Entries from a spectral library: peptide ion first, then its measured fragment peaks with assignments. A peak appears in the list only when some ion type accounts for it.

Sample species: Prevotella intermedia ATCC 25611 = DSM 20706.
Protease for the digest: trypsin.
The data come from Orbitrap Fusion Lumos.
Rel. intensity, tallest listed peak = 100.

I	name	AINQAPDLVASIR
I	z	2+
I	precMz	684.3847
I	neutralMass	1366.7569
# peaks
870.503[100.0] <y8>
941.540[29.6] <y9>
243.108[20.5] <NQ internal>
314.146[10.9] <NQA internal>
157.133[10.3] <a2>
658.424[10.2] <y6>
1069.597[8.3] <y10>
498.267[8.1] <b5>
1183.637[7.8] <y11>
185.128[6.7] <b2>
299.171[5.8] <b3>
427.229[5.3] <b4>
446.272[5.0] <y4>
545.340[3.6] <y5>
773.450[3.5] <y7>
175.118[2.9] <y1>
481.240[2.9] <b5-NH3>
1052.573[2.7] <y10-NH3>
435.756[2.5] <y8^2>
410.203[2.4] <b4-NH3>
284.124[2.3] <APD internal>
375.234[1.9] <y3>
470.271[1.8] <a5>
228.134[1.7] <IN internal>
1166.610[1.5] <y11-NH3>
200.102[1.4] <QA internal>
Match probability: 99%